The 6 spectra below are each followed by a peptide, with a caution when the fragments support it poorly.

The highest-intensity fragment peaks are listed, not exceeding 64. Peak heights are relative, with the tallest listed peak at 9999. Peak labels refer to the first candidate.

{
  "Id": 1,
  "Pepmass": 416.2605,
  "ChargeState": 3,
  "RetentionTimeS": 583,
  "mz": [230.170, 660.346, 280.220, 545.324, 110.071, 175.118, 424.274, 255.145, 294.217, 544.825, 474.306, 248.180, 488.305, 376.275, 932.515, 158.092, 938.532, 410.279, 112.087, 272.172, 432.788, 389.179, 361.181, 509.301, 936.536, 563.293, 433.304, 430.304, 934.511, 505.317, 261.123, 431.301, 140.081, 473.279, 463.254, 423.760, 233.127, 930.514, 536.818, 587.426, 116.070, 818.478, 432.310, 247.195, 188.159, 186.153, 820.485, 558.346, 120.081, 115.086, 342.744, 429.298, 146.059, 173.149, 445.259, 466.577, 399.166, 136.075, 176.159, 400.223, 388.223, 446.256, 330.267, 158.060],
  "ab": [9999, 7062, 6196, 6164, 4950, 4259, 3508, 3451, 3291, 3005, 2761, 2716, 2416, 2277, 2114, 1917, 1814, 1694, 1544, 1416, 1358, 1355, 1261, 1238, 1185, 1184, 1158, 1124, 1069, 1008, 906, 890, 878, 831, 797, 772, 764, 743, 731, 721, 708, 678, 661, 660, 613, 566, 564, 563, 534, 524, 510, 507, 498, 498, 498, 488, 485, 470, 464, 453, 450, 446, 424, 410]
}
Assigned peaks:
112.087: imm(R-NH3)
120.081: imm(F)
158.092: y1-NH3
175.118: y1
230.170: intact tag
255.145: y2-NH3
272.172: y2
294.217: b1++
342.744: b2++
389.179: internal-PGFS
488.305: b5++
563.293: y5
587.426: b1
660.346: y6
Candidates, best first:
* (+229.16)-K(+229.16)PGFSPR, 0.25

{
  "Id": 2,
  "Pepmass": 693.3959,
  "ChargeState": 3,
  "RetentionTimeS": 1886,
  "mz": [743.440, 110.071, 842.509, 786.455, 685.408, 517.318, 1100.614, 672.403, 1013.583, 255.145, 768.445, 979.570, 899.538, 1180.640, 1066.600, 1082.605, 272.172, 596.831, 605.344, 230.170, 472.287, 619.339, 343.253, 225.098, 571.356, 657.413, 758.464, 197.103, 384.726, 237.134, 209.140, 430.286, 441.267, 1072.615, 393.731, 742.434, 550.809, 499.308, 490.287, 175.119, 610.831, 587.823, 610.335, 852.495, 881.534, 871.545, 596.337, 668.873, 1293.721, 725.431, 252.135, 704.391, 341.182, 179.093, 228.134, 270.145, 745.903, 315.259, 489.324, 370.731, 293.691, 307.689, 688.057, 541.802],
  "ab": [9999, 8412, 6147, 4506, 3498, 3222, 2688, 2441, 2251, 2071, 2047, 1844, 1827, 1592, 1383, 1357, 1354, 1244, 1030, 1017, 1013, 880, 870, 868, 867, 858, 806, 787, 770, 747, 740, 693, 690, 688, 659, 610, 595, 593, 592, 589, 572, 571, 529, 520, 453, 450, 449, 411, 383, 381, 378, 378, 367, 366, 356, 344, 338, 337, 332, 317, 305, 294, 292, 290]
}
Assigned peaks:
175.119: y1
230.170: intact tag
315.259: a1
343.253: b1
430.286: a2
441.267: internal-RAGR
517.318: a3
672.403: y6
758.464: a6
768.445: b6-H2O
786.455: b6
871.545: a7
881.534: b7-H2O
899.538: b7
Candidates, best first:
* (+229.16)-LDSLGALPPEPSRAGRGR, 0.65

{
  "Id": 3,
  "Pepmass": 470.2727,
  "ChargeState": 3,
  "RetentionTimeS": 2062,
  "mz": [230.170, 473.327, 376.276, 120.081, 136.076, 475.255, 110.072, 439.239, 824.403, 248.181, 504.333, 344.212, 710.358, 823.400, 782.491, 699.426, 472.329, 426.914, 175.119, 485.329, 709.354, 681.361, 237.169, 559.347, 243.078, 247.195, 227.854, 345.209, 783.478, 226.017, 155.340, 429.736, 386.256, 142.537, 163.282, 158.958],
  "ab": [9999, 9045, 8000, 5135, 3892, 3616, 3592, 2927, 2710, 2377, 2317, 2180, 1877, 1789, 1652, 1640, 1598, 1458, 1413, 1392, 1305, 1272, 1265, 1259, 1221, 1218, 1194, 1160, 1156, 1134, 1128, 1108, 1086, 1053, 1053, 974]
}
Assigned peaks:
120.081: imm(F)
230.170: intact tag
237.169: y2++
344.212: b1
376.276: y1
473.327: y2
475.255: b2
681.361: a4
709.354: b4
823.400: b5
Candidates, best first:
* (+229.16)-NMFSNLPK(+229.16), 0.90
Cleavages seen: 6 of 7
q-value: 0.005
Protein: Neurexin-2 (NRXN2, Q9P2S2)
Order not fixed by the main ion series: F3-S4

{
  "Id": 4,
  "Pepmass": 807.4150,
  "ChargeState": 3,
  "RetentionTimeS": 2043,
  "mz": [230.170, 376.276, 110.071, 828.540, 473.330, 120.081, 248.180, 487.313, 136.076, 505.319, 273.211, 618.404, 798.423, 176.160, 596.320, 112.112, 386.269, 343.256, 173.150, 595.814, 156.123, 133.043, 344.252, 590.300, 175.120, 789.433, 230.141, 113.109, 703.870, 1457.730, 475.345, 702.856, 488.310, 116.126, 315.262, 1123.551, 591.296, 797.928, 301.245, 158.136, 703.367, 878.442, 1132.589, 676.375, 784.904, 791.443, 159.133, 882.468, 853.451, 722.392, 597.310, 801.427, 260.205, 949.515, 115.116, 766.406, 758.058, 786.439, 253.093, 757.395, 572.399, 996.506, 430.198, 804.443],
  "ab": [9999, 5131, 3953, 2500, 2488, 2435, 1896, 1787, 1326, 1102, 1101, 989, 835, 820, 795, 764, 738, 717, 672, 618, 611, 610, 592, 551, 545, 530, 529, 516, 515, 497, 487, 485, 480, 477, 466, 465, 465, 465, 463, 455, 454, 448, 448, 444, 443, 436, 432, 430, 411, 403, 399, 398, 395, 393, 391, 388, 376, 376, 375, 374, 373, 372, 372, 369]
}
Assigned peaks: no assignments
Candidates, best first: no reliable match

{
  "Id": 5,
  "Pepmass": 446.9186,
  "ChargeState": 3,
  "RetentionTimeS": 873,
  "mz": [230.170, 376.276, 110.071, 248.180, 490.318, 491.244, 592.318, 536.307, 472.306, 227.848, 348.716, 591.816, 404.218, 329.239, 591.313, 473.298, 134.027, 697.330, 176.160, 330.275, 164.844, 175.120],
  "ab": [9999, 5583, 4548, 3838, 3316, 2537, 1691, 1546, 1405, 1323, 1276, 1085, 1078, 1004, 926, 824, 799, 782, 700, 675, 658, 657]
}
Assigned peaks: no assignments
Candidates, best first: no confident match

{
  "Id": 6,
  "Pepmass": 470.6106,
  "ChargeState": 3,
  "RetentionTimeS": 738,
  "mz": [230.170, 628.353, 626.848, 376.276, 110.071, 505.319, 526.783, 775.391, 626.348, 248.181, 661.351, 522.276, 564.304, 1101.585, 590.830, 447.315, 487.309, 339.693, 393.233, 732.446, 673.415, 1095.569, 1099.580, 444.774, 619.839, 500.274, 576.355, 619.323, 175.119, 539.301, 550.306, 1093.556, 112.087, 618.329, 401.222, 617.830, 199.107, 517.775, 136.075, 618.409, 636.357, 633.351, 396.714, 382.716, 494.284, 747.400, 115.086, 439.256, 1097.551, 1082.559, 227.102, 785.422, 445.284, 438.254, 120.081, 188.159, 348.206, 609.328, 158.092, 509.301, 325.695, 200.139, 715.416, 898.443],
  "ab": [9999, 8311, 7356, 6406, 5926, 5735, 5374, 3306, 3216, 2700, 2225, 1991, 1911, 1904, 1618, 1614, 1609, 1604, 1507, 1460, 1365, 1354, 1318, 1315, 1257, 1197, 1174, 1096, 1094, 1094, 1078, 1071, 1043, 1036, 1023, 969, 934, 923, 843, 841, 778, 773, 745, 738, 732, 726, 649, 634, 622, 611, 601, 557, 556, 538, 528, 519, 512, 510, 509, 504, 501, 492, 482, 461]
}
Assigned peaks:
112.087: imm(R-NH3)
136.075: imm(Y)
230.170: intact tag
339.693: b3++
376.276: y1
393.233: b1
396.714: b4++
444.774: y5++
487.309: y2-H2O
494.284: a2
505.319: y2
509.301: y6++
517.775: b6++
522.276: b2
618.409: y3
661.351: b3-NH3
715.416: y4-NH3
732.446: y4
775.391: b4-NH3
Candidates, best first:
* (+229.16)-YERNIEK(+229.16), 0.98
Cleavages seen: 6 of 6
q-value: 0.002
Protein: Prothrombin (F2, P00734)
Order not fixed by the main ion series: none

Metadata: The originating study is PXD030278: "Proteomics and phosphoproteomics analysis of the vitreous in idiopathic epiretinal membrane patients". The sample derives from Homo sapiens. The study characterizes the vitreous proteome and phosphoproteome of patients with idiopathic epiretinal membrane, compared with patients with idiopathic macular hole as controls, to find fibrosis-related biomarkers and therapeutic targets. Samples were TMT-labelled and pooled, with parallel reaction monitoring used for verification. Recorded for this sample: material: vitreous humor. Digestion of the proteins employed trypsin. The measurements used Orbitrap Exploris 480 as the mass spectrometer and HCD for fragmentation.